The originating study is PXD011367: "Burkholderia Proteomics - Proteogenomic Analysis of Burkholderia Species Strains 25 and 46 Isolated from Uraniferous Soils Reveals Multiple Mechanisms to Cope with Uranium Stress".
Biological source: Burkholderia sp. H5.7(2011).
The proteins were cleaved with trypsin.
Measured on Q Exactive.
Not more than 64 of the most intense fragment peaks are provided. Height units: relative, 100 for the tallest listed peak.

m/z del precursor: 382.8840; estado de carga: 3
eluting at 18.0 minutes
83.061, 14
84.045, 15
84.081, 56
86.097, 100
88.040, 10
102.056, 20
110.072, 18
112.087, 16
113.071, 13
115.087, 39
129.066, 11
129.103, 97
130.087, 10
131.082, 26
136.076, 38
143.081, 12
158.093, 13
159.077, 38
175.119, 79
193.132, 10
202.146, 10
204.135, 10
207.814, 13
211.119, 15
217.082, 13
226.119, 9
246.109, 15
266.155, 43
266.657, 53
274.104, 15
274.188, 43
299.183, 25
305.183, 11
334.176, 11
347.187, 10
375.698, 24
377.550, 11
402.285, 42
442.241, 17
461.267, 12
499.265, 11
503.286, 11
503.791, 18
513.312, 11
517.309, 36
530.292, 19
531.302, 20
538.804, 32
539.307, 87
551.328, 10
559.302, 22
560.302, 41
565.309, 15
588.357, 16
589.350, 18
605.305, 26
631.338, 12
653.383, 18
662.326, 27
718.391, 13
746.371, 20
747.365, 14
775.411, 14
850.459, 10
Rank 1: AARPYADKVR, 99%
PTMs: none; Calculated mass: 1145.6305 Da; Error: -0.3 ppm; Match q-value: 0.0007; Precursor neutral mass: 1145.630 Da; Residues the ladder does not order: P4-Y5
Peak identities:
* 84.081 = immonium K-NH3
* 88.040 = immonium D
* 112.087 = immonium R-NH3
* 115.087 = a2
* 136.076 = immonium Y
* 143.081 = b2
* 158.093 = y1-NH3
* 175.119 = y1
* 193.132 = y3-NH3²⁺
* 274.188 = y2
* 299.183 = b3
* 402.285 = y3
* 517.309 = y4
* 531.302 = a5
* 559.302 = b5